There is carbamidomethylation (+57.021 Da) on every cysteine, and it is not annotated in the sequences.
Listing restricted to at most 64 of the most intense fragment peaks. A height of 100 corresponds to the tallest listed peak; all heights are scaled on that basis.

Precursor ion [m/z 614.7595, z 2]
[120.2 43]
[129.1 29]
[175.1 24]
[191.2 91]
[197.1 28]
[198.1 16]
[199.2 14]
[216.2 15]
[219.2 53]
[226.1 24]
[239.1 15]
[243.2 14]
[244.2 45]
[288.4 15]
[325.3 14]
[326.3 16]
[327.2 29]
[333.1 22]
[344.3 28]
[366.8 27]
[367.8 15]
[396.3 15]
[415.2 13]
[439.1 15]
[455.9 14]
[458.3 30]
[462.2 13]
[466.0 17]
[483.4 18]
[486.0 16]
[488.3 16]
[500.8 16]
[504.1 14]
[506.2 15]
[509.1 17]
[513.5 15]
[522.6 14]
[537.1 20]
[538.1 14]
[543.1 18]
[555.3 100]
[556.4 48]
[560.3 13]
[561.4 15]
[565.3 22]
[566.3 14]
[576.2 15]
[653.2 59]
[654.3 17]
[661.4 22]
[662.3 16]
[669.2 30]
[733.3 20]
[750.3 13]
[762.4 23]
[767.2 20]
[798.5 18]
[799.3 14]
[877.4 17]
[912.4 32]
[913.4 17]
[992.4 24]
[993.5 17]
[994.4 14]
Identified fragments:
653.2: y5
327.2: y5(2+)
767.2: y6
219.2: b2
333.1: b3
462.2: b4
576.2: b5
129.1: y1-H2O
458.3: y4-H3PO4
555.3: y5-H3PO4
669.2: y6-H3PO4
750.3: y6-NH3
912.4: y8-H3PO4
191.2: a2
556.4: y5-H3PO4 iso1
654.3: y5 iso1
913.4: y8-H3PO4 iso1
Best candidate: FANENPNS[Phospho]QK
How sure: 99%
Not ruled out: nothing close
Modified residues: phosphorylation on S8
Theoretical neutral mass: 1227.4921 Da
Mass error: +10.0 ppm
Explained intensity: 42%
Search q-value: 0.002
From protein: Replication factor A protein 1 (RFA1, P22336)
Protein positions: 171-180
Observed mass: 1227.504 Da

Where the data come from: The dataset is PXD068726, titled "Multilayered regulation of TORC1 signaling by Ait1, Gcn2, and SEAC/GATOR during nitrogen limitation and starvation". The sample was obtained from Saccharomyces cerevisiae. Cleaved with trypsin. Acquisition was done on Orbitrap Fusion Lumos. Fragment m/z values are accurate only to about 0.5.